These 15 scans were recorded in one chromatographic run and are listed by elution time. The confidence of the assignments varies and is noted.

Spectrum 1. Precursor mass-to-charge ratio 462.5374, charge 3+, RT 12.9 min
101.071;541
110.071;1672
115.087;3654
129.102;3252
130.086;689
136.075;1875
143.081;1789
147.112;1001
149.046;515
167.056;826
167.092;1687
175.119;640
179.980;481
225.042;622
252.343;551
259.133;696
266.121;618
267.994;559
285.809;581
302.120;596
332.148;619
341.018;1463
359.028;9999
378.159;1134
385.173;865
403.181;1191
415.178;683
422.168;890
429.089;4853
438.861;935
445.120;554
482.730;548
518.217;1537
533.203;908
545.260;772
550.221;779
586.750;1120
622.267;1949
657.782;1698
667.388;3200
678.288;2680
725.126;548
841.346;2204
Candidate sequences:
* AAAHH[Carbamidomethyl]YGAQC[Carbamidomethyl]DK - 70%
Peak assignments:
- Q immonium, 101.071
- H immonium, 110.071
- a2, 115.087
- y1-H2O, 129.102
- y1-NH3, 130.086
- Y immonium, 136.075
- b2, 143.081
- y1, 147.112
- HH[Carbamidomethyl] internal, 332.148
- AHH[Carbamidomethyl] internal, 403.181
- y10+++, 415.178
- y3, 422.168
- y11+++, 438.861
- b9++, 482.730
- y8++, 518.217
- y4-NH3, 533.203
- b5, 545.260
- y4, 550.221
- y9++, 586.750
- y10++, 622.267
- y11++, 657.782
- y6, 678.288
- y7, 841.346

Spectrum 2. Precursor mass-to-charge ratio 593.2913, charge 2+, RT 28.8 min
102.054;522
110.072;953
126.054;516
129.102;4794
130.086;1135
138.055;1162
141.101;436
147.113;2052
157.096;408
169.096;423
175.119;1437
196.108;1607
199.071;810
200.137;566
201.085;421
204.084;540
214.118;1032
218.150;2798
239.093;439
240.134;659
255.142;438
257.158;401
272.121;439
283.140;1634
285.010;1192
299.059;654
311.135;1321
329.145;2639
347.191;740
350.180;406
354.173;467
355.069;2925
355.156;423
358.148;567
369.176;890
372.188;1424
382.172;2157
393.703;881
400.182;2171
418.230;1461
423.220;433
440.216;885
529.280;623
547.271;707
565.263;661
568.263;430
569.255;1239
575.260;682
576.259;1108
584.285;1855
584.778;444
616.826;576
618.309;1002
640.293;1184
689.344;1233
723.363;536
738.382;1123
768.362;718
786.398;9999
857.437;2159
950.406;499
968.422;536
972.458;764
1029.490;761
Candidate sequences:
* [Formyl]-KGDAPAAEAEAK - 90%
Matched intensity: 69%
Bonds covered: 11 of 11
Peak assignments:
- E immonium, 102.054
- a1, 129.102
- y1-NH3, 130.086
- AP-CO internal, 141.101
- y1, 147.113
- b1, 157.096
- AP internal, 169.096
- b2-H2O, 196.108
- y2-H2O, 200.137
- AE internal, 201.085
- b2, 214.118
- y2, 218.150
- APA internal, 240.134
- AAE internal, 272.121
- b3-H2O, 311.135
- b3, 329.145
- y3, 347.191
- PAAE internal, 369.176
- a4, 372.188
- b4-H2O, 382.172
- y8++, 393.703
- b4, 400.182
- y4, 418.230
- PAAEA internal, 440.216
- y5, 547.271
- PAAEAE internal, 569.255
- parent-H2O++, 584.285
- parent-NH3++, 584.778
- y6, 618.309
- y7, 689.344
- y8, 786.398
- y9, 857.437
- b10, 968.422
- y10, 972.458
- y11, 1029.490

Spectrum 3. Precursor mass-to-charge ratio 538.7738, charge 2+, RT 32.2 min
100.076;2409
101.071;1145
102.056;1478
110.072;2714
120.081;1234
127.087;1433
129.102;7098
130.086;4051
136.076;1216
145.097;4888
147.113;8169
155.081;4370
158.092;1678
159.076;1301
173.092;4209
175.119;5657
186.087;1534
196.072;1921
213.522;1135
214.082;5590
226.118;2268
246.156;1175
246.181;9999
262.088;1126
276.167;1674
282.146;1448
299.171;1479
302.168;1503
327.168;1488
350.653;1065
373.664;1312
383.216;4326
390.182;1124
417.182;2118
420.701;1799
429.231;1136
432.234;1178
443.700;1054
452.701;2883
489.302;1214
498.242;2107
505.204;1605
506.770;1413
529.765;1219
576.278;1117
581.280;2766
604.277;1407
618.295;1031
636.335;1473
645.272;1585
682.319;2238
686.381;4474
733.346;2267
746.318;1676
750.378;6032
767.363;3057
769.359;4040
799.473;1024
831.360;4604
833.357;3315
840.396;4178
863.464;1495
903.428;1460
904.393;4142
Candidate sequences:
* [Formyl]-NAINM[Oxidation]KDVK - 85%
Matched intensity: 44%
Bonds covered: 6 of 8
Peak assignments:
- y1-H2O, 129.102
- y1-NH3, 130.086
- y1, 147.113
- a2, 186.087
- b2-H2O, 196.072
- b2, 214.082
- y2, 246.181
- a3, 299.171
- b3, 327.168
- NM[Oxidation]K internal, 390.182
- y7++, 432.234
- y4, 489.302
- NM[Oxidation]KD internal, 505.204
- parent-CH4SO++, 506.770
- parent-H2O++, 529.765
- y5, 636.335
- y6-CH4SO, 686.381
- y6-NH3, 733.346
- y6, 750.378
- b7-CH4SO, 767.363
- b7, 831.360
- y7, 863.464

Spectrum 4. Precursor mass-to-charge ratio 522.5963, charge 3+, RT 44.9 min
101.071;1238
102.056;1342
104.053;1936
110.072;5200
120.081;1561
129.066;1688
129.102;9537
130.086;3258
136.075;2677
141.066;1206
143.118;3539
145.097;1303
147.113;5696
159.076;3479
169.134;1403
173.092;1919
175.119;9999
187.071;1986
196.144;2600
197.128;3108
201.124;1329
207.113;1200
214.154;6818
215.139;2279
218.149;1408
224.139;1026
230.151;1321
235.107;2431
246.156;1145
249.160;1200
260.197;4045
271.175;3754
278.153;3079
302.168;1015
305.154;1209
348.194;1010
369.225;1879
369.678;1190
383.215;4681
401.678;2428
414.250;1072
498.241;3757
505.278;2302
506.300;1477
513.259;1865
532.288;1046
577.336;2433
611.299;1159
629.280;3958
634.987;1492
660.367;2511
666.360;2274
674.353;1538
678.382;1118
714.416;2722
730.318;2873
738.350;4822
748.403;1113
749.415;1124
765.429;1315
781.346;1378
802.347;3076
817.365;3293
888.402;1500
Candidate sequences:
* SK[Methyl]YLATASTMDHAR - 85%
Matched intensity: 32%
Bonds covered: 11 of 13
Peak assignments:
- M immonium, 104.053
- H immonium, 110.072
- Y immonium, 136.075
- y1, 175.119
- b2, 230.151
- y2, 246.156
- YLA internal, 348.194
- y3, 383.215
- y4, 498.241
- b4, 506.300
- b5, 577.336
- y5, 629.280
- b6-H2O, 660.367
- b6, 678.382
- y6, 730.318
- b7, 749.415
- y7, 817.365
- y8, 888.402

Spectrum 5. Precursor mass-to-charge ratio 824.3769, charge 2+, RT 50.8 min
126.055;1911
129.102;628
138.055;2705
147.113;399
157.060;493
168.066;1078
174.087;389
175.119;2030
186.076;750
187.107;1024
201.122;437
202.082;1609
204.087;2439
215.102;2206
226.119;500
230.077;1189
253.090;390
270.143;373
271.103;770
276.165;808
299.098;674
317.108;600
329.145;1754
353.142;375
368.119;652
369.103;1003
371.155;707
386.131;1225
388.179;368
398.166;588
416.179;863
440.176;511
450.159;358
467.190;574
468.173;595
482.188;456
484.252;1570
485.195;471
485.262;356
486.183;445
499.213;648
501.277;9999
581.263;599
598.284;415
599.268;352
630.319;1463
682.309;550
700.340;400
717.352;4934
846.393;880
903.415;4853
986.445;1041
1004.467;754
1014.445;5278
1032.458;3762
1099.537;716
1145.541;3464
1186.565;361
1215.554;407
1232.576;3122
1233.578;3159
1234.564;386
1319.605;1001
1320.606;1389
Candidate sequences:
* VDNSSLT[Formyl]GESEPQTR - 90%
Matched intensity: 72%
Bonds covered: 12 of 14
Peak assignments:
- NS-CO internal, 174.087
- y1, 175.119
- a2, 187.107
- SL internal, 201.122
- NS internal, 202.082
- b2, 215.102
- PQ internal, 226.119
- DN internal, 230.077
- y2, 276.165
- DNS-H2O internal, 299.098
- DNS internal, 317.108
- b3, 329.145
- a4, 388.179
- b4-H2O, 398.166
- b4, 416.179
- y4-NH3, 484.252
- b5-H2O, 485.195
- b5-NH3, 486.183
- y4, 501.277
- b6-H2O, 598.284
- b6-NH3, 599.268
- y5, 630.319
- y6, 717.352
- y7, 846.393
- y8, 903.415
- y9-H2O, 1014.445
- y9, 1032.458
- y10, 1145.541
- y11-NH3, 1215.554
- y11, 1232.576
- y11 isotope, 1233.578
- y12, 1319.605
- y12 isotope, 1320.606

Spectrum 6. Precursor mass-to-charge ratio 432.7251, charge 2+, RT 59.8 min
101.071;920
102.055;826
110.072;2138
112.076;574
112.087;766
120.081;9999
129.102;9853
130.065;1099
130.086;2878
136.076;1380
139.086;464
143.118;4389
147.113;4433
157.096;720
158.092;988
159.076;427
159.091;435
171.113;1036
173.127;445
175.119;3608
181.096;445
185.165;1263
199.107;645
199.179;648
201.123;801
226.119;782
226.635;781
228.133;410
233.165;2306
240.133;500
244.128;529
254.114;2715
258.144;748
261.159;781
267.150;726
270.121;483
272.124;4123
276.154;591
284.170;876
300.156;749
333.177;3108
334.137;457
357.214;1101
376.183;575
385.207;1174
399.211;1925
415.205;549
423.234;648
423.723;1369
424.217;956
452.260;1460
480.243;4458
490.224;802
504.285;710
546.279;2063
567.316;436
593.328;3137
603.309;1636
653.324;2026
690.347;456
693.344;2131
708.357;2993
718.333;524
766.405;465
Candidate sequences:
* [Formyl]-KDLFGEK - 85%
* K[Formyl]DLFGEK - 5%
Matched intensity: 59%
Bonds covered: 6 of 6
Peak assignments (first sequence):
- E immonium, 102.055
- F immonium, 120.081
- a1, 129.102
- y1-NH3, 130.086
- y1, 147.113
- b1, 157.096
- LF-CO internal, 233.165
- a2, 244.128
- b2-H2O, 254.114
- y2-H2O, 258.144
- LF internal, 261.159
- b2, 272.124
- y2, 276.154
- y3, 333.177
- FGE internal, 334.137
- a3, 357.214
- DLF internal, 376.183
- b3, 385.207
- parent-H2O++, 423.723
- parent-NH3++, 424.217
- y4, 480.243
- y5, 593.328
- y6-H2O, 690.347
- y6, 708.357
- b6, 718.333

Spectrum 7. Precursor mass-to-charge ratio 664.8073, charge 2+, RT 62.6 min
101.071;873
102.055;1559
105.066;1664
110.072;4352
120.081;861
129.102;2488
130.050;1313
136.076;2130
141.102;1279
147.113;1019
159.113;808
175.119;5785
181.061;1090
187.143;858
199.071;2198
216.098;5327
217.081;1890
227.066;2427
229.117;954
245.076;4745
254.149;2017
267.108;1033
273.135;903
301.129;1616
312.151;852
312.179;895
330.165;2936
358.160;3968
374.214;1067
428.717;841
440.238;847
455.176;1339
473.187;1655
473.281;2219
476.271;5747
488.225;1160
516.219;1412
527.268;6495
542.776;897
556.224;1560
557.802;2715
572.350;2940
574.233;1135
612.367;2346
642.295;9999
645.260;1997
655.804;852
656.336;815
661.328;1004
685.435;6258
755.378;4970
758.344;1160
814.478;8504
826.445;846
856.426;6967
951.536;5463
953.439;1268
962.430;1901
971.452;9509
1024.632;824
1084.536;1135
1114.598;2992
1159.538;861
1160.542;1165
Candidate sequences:
* [Formyl]-SELDTIDSQHR - 80%
* S[Formyl]ELDTIDSQHR - 10%
Peak assignments (first sequence):
- Q immonium, 101.071
- E immonium, 102.055
- H immonium, 110.072
- y1, 175.119
- SQ internal, 216.098
- a2, 217.081
- b2-H2O, 227.066
- LD internal, 229.117
- b2, 245.076
- y2, 312.179
- a3, 330.165
- b3, 358.160
- y7++, 428.717
- y3, 440.238
- b4-H2O, 455.176
- b4, 473.187
- y4, 527.268
- y9++, 542.776
- b5-H2O, 556.224
- b5, 574.233
- y5, 642.295
- parent-H2O++, 655.804
- y6, 755.378
- y7, 856.426
- y8-H2O, 953.439
- y8, 971.452
- y9, 1084.536

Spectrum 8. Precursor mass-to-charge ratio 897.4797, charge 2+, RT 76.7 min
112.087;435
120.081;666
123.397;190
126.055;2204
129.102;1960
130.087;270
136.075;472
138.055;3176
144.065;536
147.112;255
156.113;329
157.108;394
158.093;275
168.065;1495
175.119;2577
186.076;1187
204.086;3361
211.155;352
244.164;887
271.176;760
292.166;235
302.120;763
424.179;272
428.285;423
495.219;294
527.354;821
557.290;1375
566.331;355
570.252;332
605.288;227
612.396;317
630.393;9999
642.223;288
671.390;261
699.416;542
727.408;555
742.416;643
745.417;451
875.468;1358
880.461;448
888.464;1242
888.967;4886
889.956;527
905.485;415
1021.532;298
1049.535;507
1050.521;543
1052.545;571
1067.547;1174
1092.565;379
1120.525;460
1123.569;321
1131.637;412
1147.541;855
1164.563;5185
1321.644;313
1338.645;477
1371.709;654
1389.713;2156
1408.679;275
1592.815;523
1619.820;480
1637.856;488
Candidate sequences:
* RVTVNTAYGSN[Deamidated]GVSVLR - 99%
Matched intensity: 50%
Bonds covered: 8 of 16
Peak assignments:
- R-NH3 immonium, 112.087
- Y immonium, 136.075
- y1-H2O, 157.108
- y1-NH3, 158.093
- y1, 175.119
- y2-NH3, 271.176
- y6, 630.393
- b6, 671.390
- y7-H2O, 727.408
- b7, 742.416
- y7, 745.417
- parent-H2O++, 888.464
- parent-NH3++, 888.967
- b8, 905.485
- b10, 1049.535
- y10, 1052.545
- y11, 1123.569
- b11-NH3, 1147.541
- b11, 1164.563
- y13-NH3, 1321.644
- y13, 1338.645
- b16, 1619.820
- y16, 1637.856

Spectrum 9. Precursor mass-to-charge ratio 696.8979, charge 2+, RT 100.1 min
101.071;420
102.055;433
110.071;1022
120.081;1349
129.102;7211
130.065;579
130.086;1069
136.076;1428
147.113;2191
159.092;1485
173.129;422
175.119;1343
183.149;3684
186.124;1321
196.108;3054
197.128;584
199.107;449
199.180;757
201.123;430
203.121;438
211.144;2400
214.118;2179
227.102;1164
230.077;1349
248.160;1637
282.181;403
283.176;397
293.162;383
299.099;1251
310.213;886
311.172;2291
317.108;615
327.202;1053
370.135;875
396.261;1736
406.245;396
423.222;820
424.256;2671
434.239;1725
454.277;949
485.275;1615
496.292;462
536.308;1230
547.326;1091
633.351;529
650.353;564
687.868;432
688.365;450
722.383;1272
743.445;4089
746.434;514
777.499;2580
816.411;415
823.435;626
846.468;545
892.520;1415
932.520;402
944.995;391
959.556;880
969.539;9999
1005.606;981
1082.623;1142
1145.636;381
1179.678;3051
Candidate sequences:
* [Formyl]-GKPLPEPVLWTK - 80%
Peak assignments:
- E immonium, 102.055
- y1-H2O, 129.102
- y1-NH3, 130.086
- y1, 147.113
- W immonium, 159.092
- PL-CO internal, 183.149
- a2, 186.124
- b2-H2O, 196.108
- PV internal, 197.128
- PE-CO internal, 199.107
- PL internal, 211.144
- b2, 214.118
- PE internal, 227.102
- y2, 248.160
- a3, 283.176
- b3-H2O, 293.162
- PVL internal, 310.213
- b3, 311.172
- a4, 396.261
- b4-H2O, 406.245
- PEPV internal, 423.222
- b4, 424.256
- y3, 434.239
- y8++, 485.275
- PVLW internal, 496.292
- PEPVL internal, 536.308
- y4, 547.326
- b6, 650.353
- PEPVLW internal, 722.383
- y6, 743.445
- b8, 846.468
- b9, 959.556
- y8, 969.539
- y9, 1082.623
- b10, 1145.636
- y10, 1179.678

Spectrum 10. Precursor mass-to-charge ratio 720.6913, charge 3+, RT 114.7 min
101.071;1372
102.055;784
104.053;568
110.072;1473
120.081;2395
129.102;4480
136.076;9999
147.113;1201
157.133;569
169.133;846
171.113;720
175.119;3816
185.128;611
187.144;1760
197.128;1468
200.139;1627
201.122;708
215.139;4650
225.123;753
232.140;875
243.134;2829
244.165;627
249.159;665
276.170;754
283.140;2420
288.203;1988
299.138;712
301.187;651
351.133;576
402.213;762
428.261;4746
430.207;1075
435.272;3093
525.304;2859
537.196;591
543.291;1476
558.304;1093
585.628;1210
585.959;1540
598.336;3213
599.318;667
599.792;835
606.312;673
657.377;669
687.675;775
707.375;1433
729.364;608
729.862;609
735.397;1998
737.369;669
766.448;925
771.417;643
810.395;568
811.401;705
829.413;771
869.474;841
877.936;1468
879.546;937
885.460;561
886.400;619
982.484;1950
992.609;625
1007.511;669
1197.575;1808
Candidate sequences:
* ELYPGQFKPTIC[Trioxidation]HYFIR - 90%
Matched intensity: 53%
Bonds covered: 9 of 16
Peak assignments:
- Q immonium, 101.071
- a1, 102.055
- H immonium, 110.072
- F immonium, 120.081
- Y immonium, 136.076
- y1, 175.119
- a2, 215.139
- b2-H2O, 225.123
- b2, 243.134
- FK internal, 276.170
- PGQ internal, 283.140
- y2, 288.203
- PGQF internal, 430.207
- y3, 435.272
- PGQFK internal, 558.304
- y14+++, 585.628
- y14+++ isotope, 585.959
- y4, 598.336
- y5, 735.397
- y13++, 829.413
- y14++, 877.936
- y9, 1197.575

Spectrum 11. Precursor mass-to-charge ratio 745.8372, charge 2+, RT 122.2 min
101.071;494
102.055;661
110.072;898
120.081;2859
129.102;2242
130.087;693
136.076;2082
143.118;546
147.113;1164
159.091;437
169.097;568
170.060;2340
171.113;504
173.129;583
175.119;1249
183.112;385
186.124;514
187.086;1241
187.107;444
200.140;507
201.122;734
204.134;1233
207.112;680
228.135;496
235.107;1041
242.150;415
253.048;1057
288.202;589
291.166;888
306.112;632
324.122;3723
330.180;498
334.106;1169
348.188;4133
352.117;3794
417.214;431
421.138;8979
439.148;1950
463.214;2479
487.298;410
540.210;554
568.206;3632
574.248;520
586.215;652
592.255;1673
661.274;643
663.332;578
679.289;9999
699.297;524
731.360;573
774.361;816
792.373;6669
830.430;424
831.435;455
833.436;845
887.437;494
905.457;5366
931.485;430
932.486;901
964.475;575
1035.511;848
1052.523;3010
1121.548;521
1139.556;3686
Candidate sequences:
* C[Trioxidation]TVSFLLSEDGSGK - 85%
Matched intensity: 80%
Bonds covered: 12 of 13
Peak assignments:
- E immonium, 102.055
- F immonium, 120.081
- y1-H2O, 129.102
- y1-NH3, 130.087
- y1, 147.113
- TV-CO internal, 173.129
- TV-H2O internal, 183.112
- y2-H2O, 186.124
- y2-NH3, 187.107
- TV internal, 201.122
- y2, 204.134
- SF-CO internal, 207.112
- SF internal, 235.107
- b2, 253.048
- y3, 291.166
- a3, 324.122
- y4-H2O, 330.180
- b3-H2O, 334.106
- y4, 348.188
- b3, 352.117
- b4-H2O, 421.138
- b4, 439.148
- y5, 463.214
- b5-H2O, 568.206
- y6-H2O, 574.248
- b5, 586.215
- y6, 592.255
- y7-H2O, 661.274
- y7, 679.289
- b6, 699.297
- y8-H2O, 774.361
- y8, 792.373
- y9, 905.457
- y10, 1052.523
- y11-H2O, 1121.548
- y11, 1139.556

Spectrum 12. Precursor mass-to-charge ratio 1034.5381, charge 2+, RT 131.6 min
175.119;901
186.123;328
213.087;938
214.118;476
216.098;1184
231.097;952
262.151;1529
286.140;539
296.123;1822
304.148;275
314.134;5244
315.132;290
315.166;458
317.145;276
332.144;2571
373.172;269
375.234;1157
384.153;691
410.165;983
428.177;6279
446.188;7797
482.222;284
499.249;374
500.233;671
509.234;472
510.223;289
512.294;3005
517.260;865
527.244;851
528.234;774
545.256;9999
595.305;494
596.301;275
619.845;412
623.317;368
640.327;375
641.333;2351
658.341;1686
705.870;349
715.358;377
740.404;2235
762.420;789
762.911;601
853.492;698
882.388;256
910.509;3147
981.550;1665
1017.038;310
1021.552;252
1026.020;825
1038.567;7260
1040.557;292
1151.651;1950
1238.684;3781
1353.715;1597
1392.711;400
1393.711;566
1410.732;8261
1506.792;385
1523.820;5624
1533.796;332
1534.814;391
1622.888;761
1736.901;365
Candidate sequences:
* [Formyl]-TTTNVLGDSLGAGIVEHLSR - 85%
Matched intensity: 91%
Bonds covered: 18 of 19
Peak assignments:
- y1, 175.119
- NV-CO internal, 186.123
- b2-H2O, 213.087
- NV internal, 214.118
- TN internal, 216.098
- b2, 231.097
- y2, 262.151
- LGD internal, 286.140
- a3, 304.148
- b3-H2O, 314.134
- TNV internal, 315.166
- TTN internal, 317.145
- b3, 332.144
- LGDS internal, 373.172
- y3, 375.234
- b4-H2O, 428.177
- b4, 446.188
- y4, 512.294
- a5, 517.260
- b5-H2O, 527.244
- b5-NH3, 528.234
- b5, 545.256
- y12++, 619.845
- b6-H2O, 640.327
- y5, 641.333
- b6, 658.341
- y14++, 705.870
- b7, 715.358
- y6, 740.404
- y15++, 762.420
- y7, 853.492
- y8, 910.509
- y9, 981.550
- y10-NH3, 1021.552
- parent-NH3++, 1026.020
- y10, 1038.567
- y11, 1151.651
- y12, 1238.684
- y13, 1353.715
- y14-H2O, 1392.711
- y14-NH3, 1393.711
- y14, 1410.732
- y15-NH3, 1506.792
- y15, 1523.820
- y16, 1622.888

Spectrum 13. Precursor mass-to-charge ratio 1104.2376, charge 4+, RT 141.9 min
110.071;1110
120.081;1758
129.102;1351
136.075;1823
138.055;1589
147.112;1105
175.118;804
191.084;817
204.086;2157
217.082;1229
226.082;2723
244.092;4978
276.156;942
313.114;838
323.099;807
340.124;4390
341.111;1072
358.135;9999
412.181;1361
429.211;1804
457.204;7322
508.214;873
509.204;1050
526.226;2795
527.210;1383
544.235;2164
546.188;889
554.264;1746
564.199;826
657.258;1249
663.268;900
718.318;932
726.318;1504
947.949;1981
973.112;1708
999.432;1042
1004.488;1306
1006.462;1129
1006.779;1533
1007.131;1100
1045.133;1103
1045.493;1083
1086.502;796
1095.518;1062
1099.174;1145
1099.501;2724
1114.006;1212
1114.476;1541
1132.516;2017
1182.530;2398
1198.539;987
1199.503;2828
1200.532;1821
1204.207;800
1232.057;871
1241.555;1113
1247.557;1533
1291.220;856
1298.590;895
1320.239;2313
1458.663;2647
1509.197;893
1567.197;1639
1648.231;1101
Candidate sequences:
* [Formyl]-SQNVSMESEVYDTPENIVHGSGSQLFDHVAEC[Carbamidomethyl]LGDFMEK - 80%
* S[Formyl]QNVSMESEVYDTPENIVHGSGSQLFDHVAEC[Carbamidomethyl]LGDFMEK - 5%
Peak assignments (first sequence):
- H immonium, 110.071
- F immonium, 120.081
- y1-H2O, 129.102
- Y immonium, 136.075
- y1, 147.112
- ES internal, 217.082
- b2-H2O, 226.082
- b2, 244.092
- y2, 276.156
- b3-H2O, 340.124
- b3-NH3, 341.111
- b3, 358.135
- a4, 429.211
- b4, 457.204
- b5-H2O, 526.226
- b5-NH3, 527.210
- b5, 544.235
- y4, 554.264
- b6-H2O, 657.258
- y12++, 718.318
- y6, 726.318
- y8, 999.432
- y27+++, 1006.462
- y29+++, 1099.174
- y29+++ isotope, 1099.501
- y20++, 1114.006
- b20-NH3++, 1114.476
- y21++, 1182.530
- y10, 1199.503
- y32+++, 1204.207
- y22++, 1232.057
- y11, 1298.590
- y26++, 1458.663
- y27++, 1509.197
- y29++, 1648.231

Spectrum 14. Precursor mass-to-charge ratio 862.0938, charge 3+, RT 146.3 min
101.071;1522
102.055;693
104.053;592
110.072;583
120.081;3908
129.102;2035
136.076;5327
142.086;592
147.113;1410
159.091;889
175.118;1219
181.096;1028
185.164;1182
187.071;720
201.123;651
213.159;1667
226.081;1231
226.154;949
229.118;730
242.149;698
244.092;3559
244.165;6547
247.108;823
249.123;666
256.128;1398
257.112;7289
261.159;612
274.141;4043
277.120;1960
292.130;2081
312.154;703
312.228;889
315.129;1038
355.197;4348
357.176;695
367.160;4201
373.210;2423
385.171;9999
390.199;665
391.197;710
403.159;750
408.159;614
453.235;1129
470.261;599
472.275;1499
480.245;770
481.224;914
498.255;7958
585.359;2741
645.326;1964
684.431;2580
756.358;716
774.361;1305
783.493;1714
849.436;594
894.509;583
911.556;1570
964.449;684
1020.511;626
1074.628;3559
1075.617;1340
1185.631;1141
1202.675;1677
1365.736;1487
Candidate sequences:
* [Formyl]-LDQLFEMADQYQYQVVLVEPK - 85%
Matched intensity: 84%
Bonds covered: 17 of 20
Peak assignments:
- Q immonium, 101.071
- E immonium, 102.055
- M immonium, 104.053
- F immonium, 120.081
- y1-H2O, 129.102
- Y immonium, 136.076
- b1, 142.086
- y1, 147.113
- VL-CO internal, 185.164
- AD internal, 187.071
- VL internal, 213.159
- y2-H2O, 226.154
- a2, 229.118
- QL internal, 242.149
- DQ internal, 244.092
- y2, 244.165
- FE-CO internal, 249.123
- b2, 257.112
- LF internal, 261.159
- FE internal, 277.120
- QY internal, 292.130
- VVL internal, 312.228
- ADQ internal, 315.129
- y3-H2O, 355.197
- a3, 357.176
- b3-H2O, 367.160
- y3, 373.210
- b3, 385.171
- LFE internal, 390.199
- YQV internal, 391.197
- FEM internal, 408.159
- a4, 470.261
- y4, 472.275
- b4-H2O, 480.245
- b4-NH3, 481.224
- b4, 498.255
- y5, 585.359
- b5, 645.326
- y6, 684.431
- b6-H2O, 756.358
- b6, 774.361
- y7, 783.493
- y8, 911.556
- y9, 1074.628
- y10, 1202.675
- y11, 1365.736

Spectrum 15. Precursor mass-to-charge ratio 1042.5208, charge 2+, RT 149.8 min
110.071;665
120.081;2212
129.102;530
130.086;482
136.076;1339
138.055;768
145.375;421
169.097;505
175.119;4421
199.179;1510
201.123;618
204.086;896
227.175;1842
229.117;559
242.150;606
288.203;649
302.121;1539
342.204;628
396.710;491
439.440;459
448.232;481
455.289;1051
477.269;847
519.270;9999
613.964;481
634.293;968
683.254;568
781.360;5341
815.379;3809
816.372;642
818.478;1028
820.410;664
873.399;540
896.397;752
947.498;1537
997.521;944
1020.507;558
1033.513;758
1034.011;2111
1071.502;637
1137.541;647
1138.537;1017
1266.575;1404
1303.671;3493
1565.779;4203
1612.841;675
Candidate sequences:
* ILLDLVEEAVADFDAC[Carbamidomethyl]IR with a sodium ion in place of a proton (+21.982 Da) (unlocalised) - 90%
Peak assignments:
- F immonium, 120.081
- y1, 175.119
- a2, 199.179
- LD-CO internal, 201.123
- b2, 227.175
- LD internal, 229.117
- AVA internal, 242.150
- y2, 288.203
- LLD internal, 342.204
- y3, 448.232
- b4, 455.289
- y4, 519.270
- y5, 634.293
- y6, 781.360
- y14++, 815.379
- b7, 818.478
- y7, 896.397
- b8, 947.498
- parent-H2O++, 1033.513
- parent-NH3++, 1034.011
- y10, 1137.541
- y11, 1266.575
- b12, 1303.671
- b14, 1565.779

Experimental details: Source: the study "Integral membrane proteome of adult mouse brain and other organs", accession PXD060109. Sample: Mus musculus. Recorded for this sample: genotype: wild type; material: forebrain; extract: integral membrane fraction (carbonate-extracted); time: adult. The peptides result from digestion with trypsin.